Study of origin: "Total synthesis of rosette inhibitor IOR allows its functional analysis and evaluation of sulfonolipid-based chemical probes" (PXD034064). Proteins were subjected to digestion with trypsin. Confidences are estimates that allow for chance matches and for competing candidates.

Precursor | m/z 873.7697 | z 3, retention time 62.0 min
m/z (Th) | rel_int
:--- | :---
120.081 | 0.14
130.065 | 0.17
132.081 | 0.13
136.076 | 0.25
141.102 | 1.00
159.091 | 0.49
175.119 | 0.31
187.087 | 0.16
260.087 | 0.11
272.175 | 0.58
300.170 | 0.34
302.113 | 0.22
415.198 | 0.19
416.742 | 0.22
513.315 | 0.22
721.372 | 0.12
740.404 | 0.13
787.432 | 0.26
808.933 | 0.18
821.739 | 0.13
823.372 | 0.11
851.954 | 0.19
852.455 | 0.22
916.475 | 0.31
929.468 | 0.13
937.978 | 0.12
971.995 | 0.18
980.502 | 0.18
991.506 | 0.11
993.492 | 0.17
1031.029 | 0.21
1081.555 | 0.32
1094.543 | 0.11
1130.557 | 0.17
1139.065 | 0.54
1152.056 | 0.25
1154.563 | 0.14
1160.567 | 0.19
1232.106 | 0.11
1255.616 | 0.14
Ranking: unknown
Observed mass: 2618.287 Da